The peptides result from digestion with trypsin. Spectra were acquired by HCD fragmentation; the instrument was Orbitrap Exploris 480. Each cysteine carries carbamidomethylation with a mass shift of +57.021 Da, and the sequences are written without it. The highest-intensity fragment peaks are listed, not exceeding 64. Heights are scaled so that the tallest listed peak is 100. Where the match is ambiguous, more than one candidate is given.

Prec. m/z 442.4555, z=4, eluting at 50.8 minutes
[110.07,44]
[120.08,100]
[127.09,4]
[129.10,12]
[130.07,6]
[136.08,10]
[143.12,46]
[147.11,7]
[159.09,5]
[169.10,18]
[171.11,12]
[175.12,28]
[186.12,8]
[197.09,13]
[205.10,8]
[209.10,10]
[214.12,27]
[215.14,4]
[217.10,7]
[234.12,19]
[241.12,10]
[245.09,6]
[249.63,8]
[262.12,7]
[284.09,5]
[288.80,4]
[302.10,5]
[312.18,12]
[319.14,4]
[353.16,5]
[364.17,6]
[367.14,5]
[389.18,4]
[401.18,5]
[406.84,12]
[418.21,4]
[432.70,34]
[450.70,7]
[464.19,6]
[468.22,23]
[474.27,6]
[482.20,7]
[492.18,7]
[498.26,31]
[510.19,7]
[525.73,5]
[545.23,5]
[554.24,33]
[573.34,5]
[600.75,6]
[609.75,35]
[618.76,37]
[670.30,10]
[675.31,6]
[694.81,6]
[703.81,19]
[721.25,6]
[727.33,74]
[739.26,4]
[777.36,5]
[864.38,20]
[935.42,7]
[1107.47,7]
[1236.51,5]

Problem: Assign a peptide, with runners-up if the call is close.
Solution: VNFGIEGDAHGGDWHR
ID confidence: secure

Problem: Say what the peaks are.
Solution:
120.08 → imm. F
727.33 → y6
143.12 → internal-GI-CO
110.07 → imm. H
618.76 → y11++
609.75 → y11-H2O++
432.70 → y7++
554.24 → y10++
498.26 → y3
175.12 → y1
214.12 → b2
468.22 → y8++
864.38 → y7
234.12 → internal-NF-CO
703.81 → y13++
197.09 → b2-NH3
312.18 → y2
171.11 → internal-GI
670.30 → y5
241.12 → y3-NH3++
209.10 → internal-AH
205.10 → y4+++
249.63 → y3++
186.12 → a2
1107.47 → y10
262.12 → internal-NF
935.42 → y8
675.31 → y12++
694.81 → y13-H2O++
364.17 → y6++
159.09 → imm. W
525.73 → y9++
367.14 → internal-HGGD
1236.51 → y11
302.10 → internal-EGD
545.23 → y10-H2O++
284.09 → internal-EGD-H2O
401.18 → b4-NH3
418.21 → b4
288.80 → y7+++
319.14 → internal-NFG

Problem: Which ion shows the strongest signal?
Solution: mz=120.08; ion=imm. F; description=the immonium ion of phenylalanine

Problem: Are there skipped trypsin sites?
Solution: No.

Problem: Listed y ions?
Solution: y1, y2, y3, y4, y5, y6, y7, y8, y9, y10, y11, y12 and y13.